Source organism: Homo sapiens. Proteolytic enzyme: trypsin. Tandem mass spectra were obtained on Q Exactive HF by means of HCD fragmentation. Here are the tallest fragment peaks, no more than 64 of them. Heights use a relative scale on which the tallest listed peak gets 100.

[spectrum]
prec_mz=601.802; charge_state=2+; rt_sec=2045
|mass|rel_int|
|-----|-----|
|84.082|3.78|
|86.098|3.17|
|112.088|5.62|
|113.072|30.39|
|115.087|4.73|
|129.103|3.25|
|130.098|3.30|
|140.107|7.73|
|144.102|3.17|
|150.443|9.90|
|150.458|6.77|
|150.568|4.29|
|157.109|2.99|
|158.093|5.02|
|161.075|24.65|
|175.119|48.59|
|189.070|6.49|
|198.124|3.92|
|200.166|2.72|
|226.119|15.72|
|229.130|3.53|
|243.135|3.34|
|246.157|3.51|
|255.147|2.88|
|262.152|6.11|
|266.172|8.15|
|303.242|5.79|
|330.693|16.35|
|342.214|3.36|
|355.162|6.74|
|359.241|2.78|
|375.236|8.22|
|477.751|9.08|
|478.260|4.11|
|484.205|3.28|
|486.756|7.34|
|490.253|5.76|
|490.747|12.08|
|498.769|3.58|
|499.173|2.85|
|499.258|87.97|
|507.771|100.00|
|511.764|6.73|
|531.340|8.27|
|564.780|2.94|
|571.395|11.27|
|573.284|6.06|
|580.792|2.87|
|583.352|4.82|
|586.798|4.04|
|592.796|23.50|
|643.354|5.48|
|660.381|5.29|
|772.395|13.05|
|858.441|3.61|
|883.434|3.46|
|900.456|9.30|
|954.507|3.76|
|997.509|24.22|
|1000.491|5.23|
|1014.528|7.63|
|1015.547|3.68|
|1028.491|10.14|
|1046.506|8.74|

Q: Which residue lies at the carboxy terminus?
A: Arginine [R].

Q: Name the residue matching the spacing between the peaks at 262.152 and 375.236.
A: The observed gap, 113.084, agrees with the residue mass of leucine or isoleucine (L/I), 113.084.

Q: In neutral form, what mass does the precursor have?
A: Applying (m/z − 1.00728) × 2 yields 1201.589 Da.

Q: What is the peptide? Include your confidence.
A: GMPQEERLSR - 0.99

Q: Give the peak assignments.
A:
507.771,y8^2
499.258,y8-17^2
175.119,y1
161.075,a2
997.509,y8-17
592.796,prec-18^2
330.693,y5^2
226.119,int(PQ)
772.395,y6-17
1028.491,b9
900.456,y7-17
531.340,y4
375.236,y3
1014.528,y8
355.162,int(PQE)
189.070,b2
262.152,y2
112.088,Imm-R-17
643.354,y5-17
660.381,y5
1000.491,a9
158.093,y1-17
198.124,int(PQ-28)
498.769,y8-18^2
484.205,int(PQEE)
86.098,Imm-L/I
157.109,y1-18
564.780,y9-17^2

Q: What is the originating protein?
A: Spliceosome RNA helicase DDX39B (DDX39B, Q13838), residues 320 to 329.